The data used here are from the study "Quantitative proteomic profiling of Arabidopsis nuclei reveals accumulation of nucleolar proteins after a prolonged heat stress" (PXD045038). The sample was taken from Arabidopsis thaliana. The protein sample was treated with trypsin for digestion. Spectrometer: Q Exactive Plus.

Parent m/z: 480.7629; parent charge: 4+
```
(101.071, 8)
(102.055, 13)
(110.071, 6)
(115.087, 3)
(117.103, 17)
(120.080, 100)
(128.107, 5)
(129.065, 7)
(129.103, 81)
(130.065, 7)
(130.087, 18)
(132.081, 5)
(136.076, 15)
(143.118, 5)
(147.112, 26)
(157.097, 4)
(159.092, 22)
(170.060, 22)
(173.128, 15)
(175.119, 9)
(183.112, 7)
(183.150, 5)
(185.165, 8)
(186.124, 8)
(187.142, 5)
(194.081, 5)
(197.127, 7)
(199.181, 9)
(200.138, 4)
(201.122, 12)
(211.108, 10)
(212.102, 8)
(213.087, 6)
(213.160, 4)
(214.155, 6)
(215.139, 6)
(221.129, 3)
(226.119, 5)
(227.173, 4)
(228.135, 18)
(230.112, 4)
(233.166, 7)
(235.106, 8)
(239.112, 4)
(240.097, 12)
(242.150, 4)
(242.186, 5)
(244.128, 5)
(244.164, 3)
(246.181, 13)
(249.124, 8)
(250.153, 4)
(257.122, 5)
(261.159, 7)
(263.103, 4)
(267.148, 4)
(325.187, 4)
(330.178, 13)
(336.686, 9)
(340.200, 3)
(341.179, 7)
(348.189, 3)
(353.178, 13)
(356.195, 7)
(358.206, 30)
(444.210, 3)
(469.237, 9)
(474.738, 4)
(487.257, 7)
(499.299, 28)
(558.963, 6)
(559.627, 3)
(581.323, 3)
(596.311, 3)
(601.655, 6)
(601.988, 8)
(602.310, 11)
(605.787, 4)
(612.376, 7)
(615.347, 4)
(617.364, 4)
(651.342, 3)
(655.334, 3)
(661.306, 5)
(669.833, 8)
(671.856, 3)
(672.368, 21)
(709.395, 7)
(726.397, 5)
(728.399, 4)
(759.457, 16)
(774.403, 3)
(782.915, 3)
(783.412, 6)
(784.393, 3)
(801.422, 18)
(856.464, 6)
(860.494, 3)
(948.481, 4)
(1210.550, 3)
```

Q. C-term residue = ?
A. That is lysine (K).

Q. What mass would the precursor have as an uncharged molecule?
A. (m/z − 1.00728) × 4 = 1919.022 Da.

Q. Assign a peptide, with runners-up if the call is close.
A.
#1 VQQLLKDFFEGKEPNK	0.99

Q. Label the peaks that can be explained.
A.
101.071  imm. Q
102.055  imm. E
120.080  imm. F
129.103  y1-H2O
130.087  y1-NH3
147.112  y1
200.138  a2
211.108  b2-NH3
228.135  b2
244.128  y4^2+
261.159  y2
336.686  y6^2+
341.179  y3-NH3
356.195  b3
358.206  y3
444.210  internal EGKE
469.237  y4-H2O
474.738  y8^2+
487.257  y4
605.787  y10^2+
615.347  y5
655.334  y6-NH3
669.833  y11^2+
672.368  y6
774.403  y13-NH3^2+
782.915  y13^2+
783.412  y7-H2O
784.393  y7-NH3
801.422  y7
948.481  y8
1210.550  y10

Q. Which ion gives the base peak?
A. The signal at m/z 120.080 corresponds to imm. F, namely the immonium ion of phenylalanine.